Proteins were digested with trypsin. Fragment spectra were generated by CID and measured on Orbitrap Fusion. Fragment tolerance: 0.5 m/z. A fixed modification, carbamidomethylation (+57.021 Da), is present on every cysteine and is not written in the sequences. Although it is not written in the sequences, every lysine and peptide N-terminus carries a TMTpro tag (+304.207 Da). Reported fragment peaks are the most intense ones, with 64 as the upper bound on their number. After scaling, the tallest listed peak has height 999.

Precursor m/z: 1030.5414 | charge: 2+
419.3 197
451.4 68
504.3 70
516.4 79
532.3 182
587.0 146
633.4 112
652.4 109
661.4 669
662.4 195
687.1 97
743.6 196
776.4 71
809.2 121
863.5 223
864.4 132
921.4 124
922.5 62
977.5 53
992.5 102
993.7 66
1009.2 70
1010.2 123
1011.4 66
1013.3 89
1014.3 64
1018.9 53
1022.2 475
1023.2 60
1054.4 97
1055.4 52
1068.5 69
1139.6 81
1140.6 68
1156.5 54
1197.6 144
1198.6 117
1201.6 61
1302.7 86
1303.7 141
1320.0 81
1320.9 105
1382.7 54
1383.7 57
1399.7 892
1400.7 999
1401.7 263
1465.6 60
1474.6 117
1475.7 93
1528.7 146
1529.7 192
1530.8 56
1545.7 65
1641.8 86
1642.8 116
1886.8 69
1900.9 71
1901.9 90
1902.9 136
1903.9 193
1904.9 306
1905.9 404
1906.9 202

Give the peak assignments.
516.4 (y4); 776.4 (y6); 863.5 (y7); 992.5 (y8); 1139.6 (y9); 1302.7 (y10); 1399.7 (y11); 1528.7 (y12); 1641.8 (y13); 419.3 (b1); 532.3 (b2); 661.4 (b3); 921.4 (b5); 1068.5 (b6); 1197.6 (b7); 1382.7 (y11-NH3); 504.3 (a2); 633.4 (a3); 662.4 (b3 13C); 864.4 (y7 13C); 922.5 (b5 13C); 993.7 (y8 13C); 1140.6 (y9 13C); 1198.6 (b7 13C); 1383.7 (y11-NH3 13C)

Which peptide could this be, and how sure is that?
- NLEPYFESFINNLR, 99%